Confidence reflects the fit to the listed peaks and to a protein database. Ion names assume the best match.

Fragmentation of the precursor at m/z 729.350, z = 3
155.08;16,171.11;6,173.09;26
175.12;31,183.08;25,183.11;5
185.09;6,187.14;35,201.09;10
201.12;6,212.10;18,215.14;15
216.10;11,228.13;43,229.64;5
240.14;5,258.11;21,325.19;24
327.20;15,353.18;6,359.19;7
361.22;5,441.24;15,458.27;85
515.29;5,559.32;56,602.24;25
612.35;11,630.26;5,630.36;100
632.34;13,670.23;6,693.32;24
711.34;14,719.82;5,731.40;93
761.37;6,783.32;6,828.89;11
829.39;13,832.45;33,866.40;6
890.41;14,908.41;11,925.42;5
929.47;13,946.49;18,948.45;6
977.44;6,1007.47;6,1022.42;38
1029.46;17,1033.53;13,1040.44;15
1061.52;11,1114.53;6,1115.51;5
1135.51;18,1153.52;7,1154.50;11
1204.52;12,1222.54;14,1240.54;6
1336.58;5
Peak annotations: 175.12 -> y1, 361.22 -> y3, 458.27 -> y4, 229.64 -> y4++, 559.32 -> y5, 630.36 -> y6, 731.40 -> y7, 832.45 -> y8, 946.49 -> y9, 1033.53 -> y10, 201.09 -> b2, 258.11 -> b3, 1153.52 -> b11, 1240.54 -> b12, 441.24 -> y4-NH3, 612.35 -> y6-H2O, 929.47 -> y9-NH3, 183.08 -> b2-H2O, 353.18 -> b4-H2O, 1022.42 -> b10-H2O, 1135.51 -> b11-H2O, 1222.54 -> b12-H2O, 1336.58 -> b13-H2O, 173.09 -> a2, 171.11 -> internal GL, 183.11 -> internal LS-H2O, 185.09 -> internal PS, 201.12 -> internal LS, 216.10 -> internal SQ
Rank 1: EAGLSQSHDDLSNTTATPSVR
Confidence in the match: very strong
Modifications: none | Molecular formula: C88H144N28O37 | Precursor neutral mass: 2185.028 Da

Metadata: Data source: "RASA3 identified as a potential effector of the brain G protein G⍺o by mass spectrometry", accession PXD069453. The biological material was derived from Mus musculus. Recorded for this sample: material: whole brain lysate immunoprecipitate; treatment: anti-Gαo IP, GDP; dose: 100 µM nucleotide; extract: gel plug in-gel tryptic digest. Peptides were produced with trypsin as the protease. Instrument | Q Exactive Plus.